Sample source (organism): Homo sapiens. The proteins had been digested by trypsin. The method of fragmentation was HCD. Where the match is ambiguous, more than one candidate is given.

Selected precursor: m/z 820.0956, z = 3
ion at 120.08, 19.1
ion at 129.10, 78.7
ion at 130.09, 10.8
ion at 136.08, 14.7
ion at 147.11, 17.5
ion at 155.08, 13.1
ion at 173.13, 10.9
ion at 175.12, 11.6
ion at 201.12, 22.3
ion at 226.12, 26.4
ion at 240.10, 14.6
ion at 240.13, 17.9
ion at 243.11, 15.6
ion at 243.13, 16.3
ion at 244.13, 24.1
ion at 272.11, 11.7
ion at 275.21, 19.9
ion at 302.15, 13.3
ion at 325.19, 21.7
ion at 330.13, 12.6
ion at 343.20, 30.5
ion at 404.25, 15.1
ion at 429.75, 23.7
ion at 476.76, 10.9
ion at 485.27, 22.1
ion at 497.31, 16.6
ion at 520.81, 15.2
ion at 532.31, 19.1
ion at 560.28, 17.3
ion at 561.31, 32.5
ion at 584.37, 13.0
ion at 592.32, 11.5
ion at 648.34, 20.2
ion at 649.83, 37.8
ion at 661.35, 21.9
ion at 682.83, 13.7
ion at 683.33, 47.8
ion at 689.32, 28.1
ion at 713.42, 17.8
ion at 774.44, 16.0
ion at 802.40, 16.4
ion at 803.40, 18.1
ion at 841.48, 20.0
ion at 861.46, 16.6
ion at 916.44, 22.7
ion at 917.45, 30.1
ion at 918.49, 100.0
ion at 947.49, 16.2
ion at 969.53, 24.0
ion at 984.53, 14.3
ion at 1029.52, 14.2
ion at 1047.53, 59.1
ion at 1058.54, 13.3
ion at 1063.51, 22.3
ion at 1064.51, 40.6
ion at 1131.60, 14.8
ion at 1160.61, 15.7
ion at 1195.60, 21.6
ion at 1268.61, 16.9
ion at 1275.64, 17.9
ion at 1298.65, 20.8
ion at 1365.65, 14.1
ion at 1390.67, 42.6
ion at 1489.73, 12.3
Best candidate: [Acetyl]-AKTKLEQQVDDLEGSLEQEKK [almost certain, 99%]
Modifications: acetylation on the N-terminus | Mass error: +2.1 ppm | Backbone bonds with an ion: 17 of 20 | Neutral mass: 2457.265 Da | Order not fixed by the main ion series: A1-T3, K4-L5
Identified fragments: y1-H2O = 129.10, y1-NH3 = 130.09, y1 = 147.11, internal SL-CO = 173.13, internal SL = 201.12, internal LE = 243.13, y2 = 275.21, b3-H2O = 325.19, internal VDD = 330.13, b3 = 343.20, y3 = 404.25, b8-NH3++ = 476.76, b8++ = 485.27, y4 = 532.31, b5 = 584.37, b10++ = 592.32, b11++ = 649.83, y5 = 661.35, b6 = 713.42, y6 = 774.44, b7 = 841.48, y7 = 861.46, y8 = 918.49, b8 = 969.53, y9-H2O = 1029.52, y9 = 1047.53, y18++ = 1058.54, y10 = 1160.61, y11 = 1275.64, b11 = 1298.65, y12 = 1390.67, y13 = 1489.73